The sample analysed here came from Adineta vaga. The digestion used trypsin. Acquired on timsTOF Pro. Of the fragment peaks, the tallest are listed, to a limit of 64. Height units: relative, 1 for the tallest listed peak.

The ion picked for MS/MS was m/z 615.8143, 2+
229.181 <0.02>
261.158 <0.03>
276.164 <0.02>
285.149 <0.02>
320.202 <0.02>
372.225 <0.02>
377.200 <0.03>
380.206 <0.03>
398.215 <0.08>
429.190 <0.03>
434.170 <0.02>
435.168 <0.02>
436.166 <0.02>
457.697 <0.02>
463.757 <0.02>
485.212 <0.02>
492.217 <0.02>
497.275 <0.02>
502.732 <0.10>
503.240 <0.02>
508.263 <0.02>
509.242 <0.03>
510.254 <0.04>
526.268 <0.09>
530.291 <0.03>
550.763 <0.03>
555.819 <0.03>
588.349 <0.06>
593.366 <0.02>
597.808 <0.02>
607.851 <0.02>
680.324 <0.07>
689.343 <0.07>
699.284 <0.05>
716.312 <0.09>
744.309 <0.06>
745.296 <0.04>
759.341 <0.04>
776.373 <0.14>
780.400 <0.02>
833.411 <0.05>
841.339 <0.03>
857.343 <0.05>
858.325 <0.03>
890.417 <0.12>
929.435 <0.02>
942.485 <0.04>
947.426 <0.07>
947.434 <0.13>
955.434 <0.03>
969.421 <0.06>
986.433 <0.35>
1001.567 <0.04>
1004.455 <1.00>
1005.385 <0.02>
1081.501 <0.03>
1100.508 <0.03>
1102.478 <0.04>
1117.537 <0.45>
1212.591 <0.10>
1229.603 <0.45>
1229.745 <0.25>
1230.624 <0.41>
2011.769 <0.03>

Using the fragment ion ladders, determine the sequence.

The precursor sits at m/z 615.8143 with charge 2+, so the neutral mass is 1229.614 Da.

With water plus a proton (19.018) as the starting point, the y ladder from the C-terminus reads:
y2 261.158: +242.140 = maybe E + L/I, or K + N; order not shown
y3 398.215: +137.057 = H
y4 526.268: +128.053 = Q
y5 689.343: +163.075 = Y
y6 776.373: +87.030 = S
y7 890.417: +114.044 = N
y8 947.434: +57.017 = G
y9 1004.455: +57.021 = G
y10 1117.537: +113.082 = L/I
MH+ minus the last y ion: 113.08 = L/I

The steps fix LLGGNSYQH[gap 242.140], where a mass stands for residues that they leave open. Mass does not tell L from I, so L stands for either.

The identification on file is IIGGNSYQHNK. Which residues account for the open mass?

242.140 Da is NK, whose residues add up to 242.138.
Peptide mass: 1229.615 Da (calculated).

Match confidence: near certain
Fragment assignments: y2 = 261.16, y3-H2O = 380.21, y3 = 398.22, int. YQH = 429.19, y9 2+ = 502.73, y4-H2O = 508.26, y4-NH3 = 509.24, y4 = 526.27, y10-NH3 2+ = 550.76, y5 = 689.34, y6-NH3 = 759.34, y6 = 776.37, b8 = 833.41, y7 = 890.42, y8-H2O = 929.44, y8 = 947.43, y9-H2O = 986.43, y9 = 1004.46, y10-NH3 = 1100.51, y10 = 1117.54, prec = 1230.62